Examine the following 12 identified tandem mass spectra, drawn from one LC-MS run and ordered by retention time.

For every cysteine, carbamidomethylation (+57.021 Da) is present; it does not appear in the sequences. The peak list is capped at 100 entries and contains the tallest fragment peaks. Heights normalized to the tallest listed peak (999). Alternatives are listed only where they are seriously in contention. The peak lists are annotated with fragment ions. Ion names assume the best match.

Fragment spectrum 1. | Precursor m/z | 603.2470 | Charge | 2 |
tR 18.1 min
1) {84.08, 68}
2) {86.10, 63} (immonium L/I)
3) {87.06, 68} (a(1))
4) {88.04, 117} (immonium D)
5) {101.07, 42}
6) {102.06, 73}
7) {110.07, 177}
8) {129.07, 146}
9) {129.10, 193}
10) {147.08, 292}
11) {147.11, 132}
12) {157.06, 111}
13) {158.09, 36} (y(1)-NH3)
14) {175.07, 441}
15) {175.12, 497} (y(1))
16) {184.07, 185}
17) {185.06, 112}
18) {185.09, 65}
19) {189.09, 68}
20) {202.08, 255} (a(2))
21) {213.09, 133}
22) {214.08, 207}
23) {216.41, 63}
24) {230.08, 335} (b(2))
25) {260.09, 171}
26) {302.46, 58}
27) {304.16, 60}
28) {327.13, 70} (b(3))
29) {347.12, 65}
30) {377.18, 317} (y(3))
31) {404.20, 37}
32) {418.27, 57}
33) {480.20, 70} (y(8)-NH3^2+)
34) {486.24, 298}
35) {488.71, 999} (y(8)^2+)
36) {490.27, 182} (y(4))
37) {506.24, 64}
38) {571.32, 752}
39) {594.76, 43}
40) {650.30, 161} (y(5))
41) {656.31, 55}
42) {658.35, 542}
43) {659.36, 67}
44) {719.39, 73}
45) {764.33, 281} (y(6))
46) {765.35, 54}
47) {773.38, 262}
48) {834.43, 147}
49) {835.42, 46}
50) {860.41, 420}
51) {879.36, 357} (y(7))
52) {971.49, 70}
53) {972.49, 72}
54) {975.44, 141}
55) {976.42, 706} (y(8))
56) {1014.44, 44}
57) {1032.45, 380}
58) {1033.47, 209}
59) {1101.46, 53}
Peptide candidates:
  NDPDNCISDR: 99%
Modified residues: only the fixed ones
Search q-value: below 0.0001
Apparently also in the isolation window: SSGDSDSPGLER, charge 2, m/z 603.77; its peaks: b(2) 175.07, y(2) 304.16, b(4) 347.12, y(5) 571.32, y(6) 658.35, y(7) 773.38, y(8) 860.41

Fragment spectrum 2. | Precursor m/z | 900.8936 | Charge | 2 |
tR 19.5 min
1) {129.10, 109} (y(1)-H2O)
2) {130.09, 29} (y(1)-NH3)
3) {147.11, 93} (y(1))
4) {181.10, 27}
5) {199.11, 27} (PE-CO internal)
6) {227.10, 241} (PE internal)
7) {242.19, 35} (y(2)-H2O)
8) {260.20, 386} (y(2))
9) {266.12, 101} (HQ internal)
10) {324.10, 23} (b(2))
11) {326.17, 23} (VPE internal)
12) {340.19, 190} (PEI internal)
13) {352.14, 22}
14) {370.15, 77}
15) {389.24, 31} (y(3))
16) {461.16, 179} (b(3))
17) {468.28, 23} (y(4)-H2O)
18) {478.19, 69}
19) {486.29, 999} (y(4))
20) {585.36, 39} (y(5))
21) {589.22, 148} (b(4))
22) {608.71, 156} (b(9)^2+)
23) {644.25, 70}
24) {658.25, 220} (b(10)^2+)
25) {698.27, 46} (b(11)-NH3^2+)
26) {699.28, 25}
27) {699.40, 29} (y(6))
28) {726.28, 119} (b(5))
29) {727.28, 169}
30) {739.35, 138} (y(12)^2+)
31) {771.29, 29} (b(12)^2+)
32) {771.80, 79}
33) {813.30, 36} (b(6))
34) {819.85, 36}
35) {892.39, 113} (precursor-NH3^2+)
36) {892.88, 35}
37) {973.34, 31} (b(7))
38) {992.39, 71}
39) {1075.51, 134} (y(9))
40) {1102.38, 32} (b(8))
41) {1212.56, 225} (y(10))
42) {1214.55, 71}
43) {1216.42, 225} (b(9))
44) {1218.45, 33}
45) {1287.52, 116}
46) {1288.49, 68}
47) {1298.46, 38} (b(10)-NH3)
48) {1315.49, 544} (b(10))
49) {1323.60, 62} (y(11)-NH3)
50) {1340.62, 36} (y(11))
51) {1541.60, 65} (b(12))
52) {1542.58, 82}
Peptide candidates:
  YCHQHSCENVPEIK: 99%
Modified residues: only the fixed ones
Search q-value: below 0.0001

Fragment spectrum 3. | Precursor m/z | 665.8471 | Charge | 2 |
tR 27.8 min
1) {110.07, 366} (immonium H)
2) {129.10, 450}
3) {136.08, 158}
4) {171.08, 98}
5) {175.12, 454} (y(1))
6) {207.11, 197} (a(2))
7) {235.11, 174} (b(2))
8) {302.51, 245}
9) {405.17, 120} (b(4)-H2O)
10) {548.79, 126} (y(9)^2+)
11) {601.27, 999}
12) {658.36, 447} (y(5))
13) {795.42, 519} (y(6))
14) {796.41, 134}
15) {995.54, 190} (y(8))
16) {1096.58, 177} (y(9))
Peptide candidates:
  SFTSIHNQIQR: 99%
Modified residues: none
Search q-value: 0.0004

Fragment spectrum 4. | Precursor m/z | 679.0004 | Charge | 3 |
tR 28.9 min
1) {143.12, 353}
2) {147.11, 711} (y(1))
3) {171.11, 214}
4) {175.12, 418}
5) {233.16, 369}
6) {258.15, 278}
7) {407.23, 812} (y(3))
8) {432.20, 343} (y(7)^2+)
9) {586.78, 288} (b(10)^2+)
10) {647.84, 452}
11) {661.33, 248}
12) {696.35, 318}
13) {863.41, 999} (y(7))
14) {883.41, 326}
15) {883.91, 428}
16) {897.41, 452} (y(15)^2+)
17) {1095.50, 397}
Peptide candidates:
  KLLDEESKNDPETEPYK: 90%
Modified residues: none
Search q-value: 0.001

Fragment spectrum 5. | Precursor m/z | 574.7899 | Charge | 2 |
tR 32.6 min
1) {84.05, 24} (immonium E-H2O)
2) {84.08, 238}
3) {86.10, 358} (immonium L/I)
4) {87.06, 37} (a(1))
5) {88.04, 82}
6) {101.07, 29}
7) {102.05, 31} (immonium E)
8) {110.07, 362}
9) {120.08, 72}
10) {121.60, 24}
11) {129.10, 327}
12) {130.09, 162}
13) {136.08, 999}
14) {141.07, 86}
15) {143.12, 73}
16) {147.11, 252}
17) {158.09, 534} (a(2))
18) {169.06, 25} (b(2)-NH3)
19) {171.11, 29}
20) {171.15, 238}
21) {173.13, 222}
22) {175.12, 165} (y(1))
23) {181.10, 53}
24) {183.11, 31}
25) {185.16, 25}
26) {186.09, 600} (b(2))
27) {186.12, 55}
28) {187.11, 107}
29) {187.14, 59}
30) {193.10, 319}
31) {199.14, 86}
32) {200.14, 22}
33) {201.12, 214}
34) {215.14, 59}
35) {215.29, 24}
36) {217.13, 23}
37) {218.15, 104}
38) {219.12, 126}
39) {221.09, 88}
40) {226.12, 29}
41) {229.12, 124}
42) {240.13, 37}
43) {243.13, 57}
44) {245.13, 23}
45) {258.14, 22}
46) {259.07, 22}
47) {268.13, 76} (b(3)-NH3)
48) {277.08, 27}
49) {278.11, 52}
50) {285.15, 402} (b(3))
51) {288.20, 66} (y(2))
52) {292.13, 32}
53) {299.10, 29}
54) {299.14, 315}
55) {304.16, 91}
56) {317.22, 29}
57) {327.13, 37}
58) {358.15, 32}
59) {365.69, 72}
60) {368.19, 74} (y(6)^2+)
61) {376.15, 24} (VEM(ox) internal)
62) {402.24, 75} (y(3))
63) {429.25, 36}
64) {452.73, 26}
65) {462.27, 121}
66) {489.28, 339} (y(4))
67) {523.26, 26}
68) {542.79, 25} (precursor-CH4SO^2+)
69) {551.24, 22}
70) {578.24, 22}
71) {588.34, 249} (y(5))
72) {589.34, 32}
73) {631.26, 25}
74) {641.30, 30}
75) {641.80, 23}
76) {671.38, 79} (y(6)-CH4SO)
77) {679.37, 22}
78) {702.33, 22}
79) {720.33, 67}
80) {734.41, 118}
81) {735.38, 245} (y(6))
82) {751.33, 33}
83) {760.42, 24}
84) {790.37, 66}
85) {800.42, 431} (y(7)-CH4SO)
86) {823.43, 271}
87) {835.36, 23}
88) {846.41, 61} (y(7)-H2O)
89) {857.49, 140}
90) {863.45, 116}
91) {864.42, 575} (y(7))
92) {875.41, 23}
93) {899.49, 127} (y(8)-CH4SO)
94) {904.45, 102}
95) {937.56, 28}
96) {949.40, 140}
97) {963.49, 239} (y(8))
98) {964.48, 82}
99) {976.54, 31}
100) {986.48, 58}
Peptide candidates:
  NAVEM(ox)VSNIR: 99%
Modified residues: oxidation on M5
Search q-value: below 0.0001

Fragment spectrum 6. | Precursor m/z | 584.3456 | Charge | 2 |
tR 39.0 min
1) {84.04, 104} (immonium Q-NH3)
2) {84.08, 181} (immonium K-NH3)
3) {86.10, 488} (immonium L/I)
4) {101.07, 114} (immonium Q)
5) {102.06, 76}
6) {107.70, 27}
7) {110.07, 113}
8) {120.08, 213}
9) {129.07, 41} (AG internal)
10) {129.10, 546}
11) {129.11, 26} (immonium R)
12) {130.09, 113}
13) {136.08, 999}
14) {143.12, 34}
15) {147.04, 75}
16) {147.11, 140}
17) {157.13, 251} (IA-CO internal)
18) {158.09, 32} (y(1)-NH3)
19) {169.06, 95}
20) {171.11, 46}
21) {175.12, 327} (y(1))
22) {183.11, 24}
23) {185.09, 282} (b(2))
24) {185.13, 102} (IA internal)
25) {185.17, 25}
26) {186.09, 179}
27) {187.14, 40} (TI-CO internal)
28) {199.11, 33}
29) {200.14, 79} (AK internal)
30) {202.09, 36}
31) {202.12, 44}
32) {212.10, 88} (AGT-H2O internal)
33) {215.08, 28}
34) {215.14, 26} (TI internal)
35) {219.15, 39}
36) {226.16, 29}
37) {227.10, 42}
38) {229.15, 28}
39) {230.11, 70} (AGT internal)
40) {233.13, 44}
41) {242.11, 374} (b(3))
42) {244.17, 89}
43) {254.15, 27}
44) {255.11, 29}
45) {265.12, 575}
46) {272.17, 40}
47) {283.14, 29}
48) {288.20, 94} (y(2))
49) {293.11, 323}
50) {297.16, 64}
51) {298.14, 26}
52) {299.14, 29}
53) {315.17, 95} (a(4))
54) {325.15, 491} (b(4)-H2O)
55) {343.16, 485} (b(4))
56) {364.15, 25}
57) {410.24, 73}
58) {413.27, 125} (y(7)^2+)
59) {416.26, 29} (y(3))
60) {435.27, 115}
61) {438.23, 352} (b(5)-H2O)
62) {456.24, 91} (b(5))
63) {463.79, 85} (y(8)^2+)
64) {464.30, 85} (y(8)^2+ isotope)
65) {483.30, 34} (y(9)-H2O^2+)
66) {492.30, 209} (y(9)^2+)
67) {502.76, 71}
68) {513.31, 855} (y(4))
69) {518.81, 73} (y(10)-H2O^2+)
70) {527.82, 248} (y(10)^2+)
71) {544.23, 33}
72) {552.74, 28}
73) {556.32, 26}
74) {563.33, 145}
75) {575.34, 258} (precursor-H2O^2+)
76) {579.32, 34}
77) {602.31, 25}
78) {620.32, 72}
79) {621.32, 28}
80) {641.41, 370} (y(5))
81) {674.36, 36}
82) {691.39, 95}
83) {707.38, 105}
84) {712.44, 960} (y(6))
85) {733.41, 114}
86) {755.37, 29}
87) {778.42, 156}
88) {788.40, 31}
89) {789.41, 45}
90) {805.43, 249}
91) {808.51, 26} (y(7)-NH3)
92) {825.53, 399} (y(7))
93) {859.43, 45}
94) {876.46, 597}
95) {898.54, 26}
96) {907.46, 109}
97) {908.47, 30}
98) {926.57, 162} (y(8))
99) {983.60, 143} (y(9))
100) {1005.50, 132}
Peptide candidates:
  (ac)-AAGTIAKPQLR: 99%
Modified residues: acetylation on the N-terminus
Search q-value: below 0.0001
Apparently also in the isolation window: YEANQQFLR, charge 2, m/z 584.79; its peaks: b(2) 293.11, b(3) 364.15, y(3) 435.27, y(4) 563.33, y(5) 691.39, y(6) 805.43, y(7) 876.46

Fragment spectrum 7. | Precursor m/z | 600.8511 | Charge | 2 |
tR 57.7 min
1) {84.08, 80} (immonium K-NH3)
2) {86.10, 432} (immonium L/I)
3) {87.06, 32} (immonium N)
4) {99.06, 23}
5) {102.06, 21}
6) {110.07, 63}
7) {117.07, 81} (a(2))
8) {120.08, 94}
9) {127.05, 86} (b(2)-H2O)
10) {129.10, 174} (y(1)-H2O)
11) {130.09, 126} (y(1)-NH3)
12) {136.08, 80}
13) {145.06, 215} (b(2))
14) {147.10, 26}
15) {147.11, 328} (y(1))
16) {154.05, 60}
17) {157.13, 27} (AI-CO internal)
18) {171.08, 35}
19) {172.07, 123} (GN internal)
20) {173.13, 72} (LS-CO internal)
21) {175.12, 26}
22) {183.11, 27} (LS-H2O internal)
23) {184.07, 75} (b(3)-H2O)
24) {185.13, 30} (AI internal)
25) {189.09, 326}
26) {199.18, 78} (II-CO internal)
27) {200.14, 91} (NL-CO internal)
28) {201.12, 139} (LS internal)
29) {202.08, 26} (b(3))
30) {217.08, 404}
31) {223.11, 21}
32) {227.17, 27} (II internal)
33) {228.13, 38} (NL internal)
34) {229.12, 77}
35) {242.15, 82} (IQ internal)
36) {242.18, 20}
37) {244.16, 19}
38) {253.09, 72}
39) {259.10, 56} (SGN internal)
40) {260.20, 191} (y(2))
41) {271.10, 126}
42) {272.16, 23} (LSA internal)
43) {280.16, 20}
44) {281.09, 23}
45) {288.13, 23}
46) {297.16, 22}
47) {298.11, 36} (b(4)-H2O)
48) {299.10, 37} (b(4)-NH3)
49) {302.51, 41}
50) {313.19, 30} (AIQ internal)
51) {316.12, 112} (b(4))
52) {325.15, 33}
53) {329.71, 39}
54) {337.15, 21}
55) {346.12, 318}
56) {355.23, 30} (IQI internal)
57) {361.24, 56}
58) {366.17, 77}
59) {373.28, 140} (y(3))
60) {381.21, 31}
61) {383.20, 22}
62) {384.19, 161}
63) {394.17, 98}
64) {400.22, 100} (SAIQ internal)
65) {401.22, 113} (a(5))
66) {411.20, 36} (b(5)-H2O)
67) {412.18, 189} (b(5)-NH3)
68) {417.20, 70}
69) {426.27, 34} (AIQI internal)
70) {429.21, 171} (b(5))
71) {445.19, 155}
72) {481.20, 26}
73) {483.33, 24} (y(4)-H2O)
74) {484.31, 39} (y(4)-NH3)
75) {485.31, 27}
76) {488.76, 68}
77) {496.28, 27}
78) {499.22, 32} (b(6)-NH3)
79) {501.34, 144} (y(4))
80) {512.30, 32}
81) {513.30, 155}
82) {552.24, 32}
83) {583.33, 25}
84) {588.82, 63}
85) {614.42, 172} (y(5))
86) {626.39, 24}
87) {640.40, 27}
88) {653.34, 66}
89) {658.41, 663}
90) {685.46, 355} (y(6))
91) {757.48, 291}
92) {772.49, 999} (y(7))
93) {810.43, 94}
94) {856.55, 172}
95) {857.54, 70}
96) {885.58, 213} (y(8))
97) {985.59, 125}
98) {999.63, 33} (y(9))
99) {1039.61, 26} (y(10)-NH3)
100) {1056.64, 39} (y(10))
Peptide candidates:
  GSGNLSAIQIIK: 99%
Modified residues: none
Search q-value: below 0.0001
Apparently also in the isolation window: SEEVVPSITLK, charge 2, m/z 601.33; its peaks: b(2) 217.08, b(3) 346.12, b(4) 445.19, y(6) 658.41, y(7) 757.48, y(8) 856.55, y(9) 985.59

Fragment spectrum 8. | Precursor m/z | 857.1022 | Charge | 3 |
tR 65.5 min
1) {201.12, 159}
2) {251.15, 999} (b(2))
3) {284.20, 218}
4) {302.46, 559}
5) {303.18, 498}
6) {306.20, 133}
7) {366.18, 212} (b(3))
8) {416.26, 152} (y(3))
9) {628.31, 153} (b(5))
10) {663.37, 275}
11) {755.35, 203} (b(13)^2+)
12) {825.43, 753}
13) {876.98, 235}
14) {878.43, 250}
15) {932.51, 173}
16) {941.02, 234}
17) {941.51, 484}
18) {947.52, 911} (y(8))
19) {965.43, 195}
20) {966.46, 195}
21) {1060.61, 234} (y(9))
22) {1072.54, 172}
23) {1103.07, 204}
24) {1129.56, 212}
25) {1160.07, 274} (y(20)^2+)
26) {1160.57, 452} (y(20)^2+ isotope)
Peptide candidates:
  LHDYVQTGTLDEHITTTIDQIR: 90%
Modified residues: none
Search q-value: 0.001

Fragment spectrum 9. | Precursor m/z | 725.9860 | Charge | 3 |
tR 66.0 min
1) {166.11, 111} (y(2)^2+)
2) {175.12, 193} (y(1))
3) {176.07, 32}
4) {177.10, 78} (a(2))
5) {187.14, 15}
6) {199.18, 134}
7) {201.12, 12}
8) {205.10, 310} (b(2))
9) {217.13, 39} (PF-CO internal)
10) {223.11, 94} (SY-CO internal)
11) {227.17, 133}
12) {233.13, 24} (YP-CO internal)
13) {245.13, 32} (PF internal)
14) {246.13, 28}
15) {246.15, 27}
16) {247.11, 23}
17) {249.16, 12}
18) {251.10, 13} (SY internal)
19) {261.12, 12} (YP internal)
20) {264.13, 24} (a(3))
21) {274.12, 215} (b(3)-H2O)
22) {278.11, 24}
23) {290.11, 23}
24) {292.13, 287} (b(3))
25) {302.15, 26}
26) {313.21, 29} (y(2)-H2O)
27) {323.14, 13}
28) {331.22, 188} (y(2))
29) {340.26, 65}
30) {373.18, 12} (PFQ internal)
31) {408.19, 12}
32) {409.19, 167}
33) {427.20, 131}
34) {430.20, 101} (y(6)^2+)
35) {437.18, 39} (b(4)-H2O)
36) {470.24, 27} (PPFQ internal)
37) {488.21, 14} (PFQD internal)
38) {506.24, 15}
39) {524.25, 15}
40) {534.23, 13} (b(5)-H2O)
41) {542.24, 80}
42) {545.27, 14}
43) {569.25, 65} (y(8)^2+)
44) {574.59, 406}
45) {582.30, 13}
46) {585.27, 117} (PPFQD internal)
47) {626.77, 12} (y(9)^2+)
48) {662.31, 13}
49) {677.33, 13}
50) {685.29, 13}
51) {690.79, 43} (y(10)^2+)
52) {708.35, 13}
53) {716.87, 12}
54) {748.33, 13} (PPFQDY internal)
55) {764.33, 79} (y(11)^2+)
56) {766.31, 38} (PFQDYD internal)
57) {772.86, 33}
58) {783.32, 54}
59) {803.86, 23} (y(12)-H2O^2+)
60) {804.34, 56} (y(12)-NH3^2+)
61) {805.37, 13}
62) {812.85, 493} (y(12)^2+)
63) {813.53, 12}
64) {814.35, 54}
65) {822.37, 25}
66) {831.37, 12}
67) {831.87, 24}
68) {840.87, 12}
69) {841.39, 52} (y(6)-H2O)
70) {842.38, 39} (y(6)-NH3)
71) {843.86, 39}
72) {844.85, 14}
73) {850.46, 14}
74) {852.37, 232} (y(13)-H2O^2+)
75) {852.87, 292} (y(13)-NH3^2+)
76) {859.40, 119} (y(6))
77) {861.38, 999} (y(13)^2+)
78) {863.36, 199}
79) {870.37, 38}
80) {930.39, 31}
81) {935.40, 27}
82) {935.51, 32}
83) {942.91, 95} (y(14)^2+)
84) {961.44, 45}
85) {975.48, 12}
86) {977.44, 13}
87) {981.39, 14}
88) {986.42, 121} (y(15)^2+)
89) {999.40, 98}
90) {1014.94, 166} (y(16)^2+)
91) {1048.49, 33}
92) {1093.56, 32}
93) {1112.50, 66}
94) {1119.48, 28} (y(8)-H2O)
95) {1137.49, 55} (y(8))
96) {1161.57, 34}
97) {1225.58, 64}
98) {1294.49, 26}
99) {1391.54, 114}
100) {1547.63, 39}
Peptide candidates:
  FGSYPPFQDYDSYYDRR: 99%
Modified residues: none
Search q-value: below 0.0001

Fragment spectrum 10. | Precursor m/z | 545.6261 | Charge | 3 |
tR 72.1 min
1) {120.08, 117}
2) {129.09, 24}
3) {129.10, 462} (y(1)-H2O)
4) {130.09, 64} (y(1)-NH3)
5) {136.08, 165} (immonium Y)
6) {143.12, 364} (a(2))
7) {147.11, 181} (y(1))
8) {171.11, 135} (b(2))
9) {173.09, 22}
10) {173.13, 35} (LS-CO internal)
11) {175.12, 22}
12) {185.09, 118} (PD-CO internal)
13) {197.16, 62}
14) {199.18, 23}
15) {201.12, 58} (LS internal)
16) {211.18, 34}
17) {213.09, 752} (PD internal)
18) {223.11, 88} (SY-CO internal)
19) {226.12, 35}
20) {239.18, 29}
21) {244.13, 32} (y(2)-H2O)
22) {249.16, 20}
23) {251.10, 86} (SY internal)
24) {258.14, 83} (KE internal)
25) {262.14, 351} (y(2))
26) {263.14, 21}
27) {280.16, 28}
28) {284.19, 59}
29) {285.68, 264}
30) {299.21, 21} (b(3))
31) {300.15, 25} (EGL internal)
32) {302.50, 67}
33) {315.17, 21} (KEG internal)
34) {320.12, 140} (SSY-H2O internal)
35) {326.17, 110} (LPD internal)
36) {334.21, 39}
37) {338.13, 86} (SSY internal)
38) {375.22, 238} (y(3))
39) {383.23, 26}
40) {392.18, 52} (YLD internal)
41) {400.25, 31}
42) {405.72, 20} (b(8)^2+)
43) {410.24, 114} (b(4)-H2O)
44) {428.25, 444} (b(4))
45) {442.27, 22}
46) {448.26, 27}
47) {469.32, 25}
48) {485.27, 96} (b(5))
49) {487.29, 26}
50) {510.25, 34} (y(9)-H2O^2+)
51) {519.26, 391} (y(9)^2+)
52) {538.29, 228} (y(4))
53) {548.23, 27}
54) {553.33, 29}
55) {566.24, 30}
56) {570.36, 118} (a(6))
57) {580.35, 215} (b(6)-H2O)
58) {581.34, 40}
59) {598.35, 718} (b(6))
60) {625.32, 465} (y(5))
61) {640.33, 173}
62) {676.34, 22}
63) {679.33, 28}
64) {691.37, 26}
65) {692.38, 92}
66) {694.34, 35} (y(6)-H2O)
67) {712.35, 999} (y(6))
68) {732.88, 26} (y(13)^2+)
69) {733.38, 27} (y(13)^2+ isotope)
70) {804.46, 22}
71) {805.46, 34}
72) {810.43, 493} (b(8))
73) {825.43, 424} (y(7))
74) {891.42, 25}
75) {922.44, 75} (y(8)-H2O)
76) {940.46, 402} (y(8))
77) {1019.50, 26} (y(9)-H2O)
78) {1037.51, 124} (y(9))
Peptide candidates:
  GLKEGLPDLSSYLDK: 99%
Modified residues: none
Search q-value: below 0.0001

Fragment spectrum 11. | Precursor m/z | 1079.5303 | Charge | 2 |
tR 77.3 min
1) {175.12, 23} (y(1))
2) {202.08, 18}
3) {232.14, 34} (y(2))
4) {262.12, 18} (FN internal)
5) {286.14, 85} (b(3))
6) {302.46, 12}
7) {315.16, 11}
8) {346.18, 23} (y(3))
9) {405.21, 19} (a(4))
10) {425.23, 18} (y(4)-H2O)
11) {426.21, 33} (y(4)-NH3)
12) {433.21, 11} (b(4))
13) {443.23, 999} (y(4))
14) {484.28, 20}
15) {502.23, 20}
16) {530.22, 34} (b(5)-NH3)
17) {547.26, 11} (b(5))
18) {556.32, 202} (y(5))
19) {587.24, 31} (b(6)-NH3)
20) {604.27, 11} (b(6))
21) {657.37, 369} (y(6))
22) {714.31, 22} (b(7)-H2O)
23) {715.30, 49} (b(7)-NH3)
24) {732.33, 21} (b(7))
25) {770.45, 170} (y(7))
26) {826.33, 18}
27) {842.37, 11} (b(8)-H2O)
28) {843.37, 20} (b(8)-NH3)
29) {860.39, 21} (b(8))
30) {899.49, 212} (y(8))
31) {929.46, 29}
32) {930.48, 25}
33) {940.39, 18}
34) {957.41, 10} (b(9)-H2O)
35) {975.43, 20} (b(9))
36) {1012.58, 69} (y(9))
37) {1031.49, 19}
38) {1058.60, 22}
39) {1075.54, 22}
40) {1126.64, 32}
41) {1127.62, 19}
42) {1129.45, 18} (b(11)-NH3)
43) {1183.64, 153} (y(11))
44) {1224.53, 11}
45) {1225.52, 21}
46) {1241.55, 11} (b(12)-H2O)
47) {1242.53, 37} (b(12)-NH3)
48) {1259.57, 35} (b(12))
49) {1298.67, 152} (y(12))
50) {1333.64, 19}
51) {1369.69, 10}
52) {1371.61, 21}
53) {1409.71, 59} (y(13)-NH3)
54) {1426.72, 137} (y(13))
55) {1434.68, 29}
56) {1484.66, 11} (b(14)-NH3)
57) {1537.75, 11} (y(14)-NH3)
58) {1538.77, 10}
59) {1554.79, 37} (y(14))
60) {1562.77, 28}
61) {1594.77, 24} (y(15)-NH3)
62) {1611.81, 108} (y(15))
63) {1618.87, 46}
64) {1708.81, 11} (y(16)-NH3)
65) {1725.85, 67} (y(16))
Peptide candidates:
  GDLFNGQQDGNIEITLPNGR: 99%
Modified residues: none
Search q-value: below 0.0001

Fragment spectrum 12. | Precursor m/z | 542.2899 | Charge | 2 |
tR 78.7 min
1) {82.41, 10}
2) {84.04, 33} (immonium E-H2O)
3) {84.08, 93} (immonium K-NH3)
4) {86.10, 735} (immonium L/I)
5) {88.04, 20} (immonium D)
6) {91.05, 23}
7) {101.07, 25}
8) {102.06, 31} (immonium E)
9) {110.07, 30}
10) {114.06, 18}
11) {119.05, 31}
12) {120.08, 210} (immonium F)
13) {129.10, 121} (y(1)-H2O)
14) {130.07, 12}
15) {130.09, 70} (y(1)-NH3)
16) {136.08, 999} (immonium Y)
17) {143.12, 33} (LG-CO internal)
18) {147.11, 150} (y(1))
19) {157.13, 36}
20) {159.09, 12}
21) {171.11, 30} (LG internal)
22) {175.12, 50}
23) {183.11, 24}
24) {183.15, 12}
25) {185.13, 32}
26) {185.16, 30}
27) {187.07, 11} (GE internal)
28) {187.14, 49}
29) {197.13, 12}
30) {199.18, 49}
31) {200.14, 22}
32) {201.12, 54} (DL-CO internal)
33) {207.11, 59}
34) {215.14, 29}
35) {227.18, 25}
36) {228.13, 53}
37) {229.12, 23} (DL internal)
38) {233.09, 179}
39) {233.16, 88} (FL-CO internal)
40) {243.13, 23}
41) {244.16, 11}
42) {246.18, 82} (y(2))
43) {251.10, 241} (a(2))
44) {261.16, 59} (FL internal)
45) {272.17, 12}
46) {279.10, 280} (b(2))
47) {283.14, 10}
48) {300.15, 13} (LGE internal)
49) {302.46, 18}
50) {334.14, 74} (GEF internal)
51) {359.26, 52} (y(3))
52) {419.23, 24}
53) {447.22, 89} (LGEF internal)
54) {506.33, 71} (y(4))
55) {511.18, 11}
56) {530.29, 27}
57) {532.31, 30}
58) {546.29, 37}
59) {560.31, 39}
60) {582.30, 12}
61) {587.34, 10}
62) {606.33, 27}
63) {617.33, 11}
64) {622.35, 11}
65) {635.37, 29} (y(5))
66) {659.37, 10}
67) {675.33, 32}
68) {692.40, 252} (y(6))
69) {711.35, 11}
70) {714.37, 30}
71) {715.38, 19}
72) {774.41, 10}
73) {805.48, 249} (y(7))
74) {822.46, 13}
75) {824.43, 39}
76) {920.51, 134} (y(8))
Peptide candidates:
  YDLGEFLVK: 99%
Modified residues: none
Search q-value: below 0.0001

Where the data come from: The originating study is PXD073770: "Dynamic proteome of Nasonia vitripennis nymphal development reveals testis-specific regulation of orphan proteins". Species of origin: Nasonia vitripennis. Enzymatic digestion was performed using trypsin. Which instrument? Q Exactive HF.